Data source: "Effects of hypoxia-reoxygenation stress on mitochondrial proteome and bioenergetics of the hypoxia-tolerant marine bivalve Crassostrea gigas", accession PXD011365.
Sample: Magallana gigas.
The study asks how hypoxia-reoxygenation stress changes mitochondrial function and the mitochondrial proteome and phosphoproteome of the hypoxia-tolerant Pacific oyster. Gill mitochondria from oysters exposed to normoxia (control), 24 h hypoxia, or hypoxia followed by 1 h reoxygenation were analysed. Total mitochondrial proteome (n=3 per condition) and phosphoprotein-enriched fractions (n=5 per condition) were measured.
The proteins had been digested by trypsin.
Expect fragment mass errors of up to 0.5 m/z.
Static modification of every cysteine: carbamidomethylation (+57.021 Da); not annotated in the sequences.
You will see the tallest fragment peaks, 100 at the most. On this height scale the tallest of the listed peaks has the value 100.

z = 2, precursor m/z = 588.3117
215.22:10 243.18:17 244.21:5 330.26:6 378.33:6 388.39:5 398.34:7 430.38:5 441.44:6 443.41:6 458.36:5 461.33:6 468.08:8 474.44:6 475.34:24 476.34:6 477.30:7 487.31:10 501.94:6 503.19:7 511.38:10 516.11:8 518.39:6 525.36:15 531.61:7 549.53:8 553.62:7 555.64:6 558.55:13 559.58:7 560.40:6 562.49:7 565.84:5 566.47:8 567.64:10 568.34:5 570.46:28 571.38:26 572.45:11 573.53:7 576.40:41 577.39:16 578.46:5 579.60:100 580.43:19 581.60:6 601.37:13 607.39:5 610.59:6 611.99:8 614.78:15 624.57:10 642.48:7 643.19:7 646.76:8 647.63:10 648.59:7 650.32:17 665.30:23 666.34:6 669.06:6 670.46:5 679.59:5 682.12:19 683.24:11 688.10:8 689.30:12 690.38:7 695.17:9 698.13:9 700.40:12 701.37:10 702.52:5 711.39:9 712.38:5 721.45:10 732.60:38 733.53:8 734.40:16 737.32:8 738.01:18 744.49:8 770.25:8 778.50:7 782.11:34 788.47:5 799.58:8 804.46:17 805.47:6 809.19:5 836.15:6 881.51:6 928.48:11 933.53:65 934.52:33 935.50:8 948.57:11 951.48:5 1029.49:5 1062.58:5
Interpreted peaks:
388.39 y3
475.34 y4
576.40 y5
804.46 y7
933.53 y8
1062.58 y9
243.18 b2
487.31 b4
788.47 b7
1029.49 b9
215.22 a2
579.60 p-H2O^2
476.34 y4 M+1
577.39 y5 M+1
805.47 y7 M+1
934.52 y8 M+1
Rank 1: IEEDLTSLQK [0.99]
Calculated monoisotopic mass: 1174.6081 Da
Mass error: +0.6 ppm
Explained intensity: 31%
Bonds covered: 8 of 9
Neutral mass: 1174.609 Da
Residues whose order the peaks leave open: L8-Q9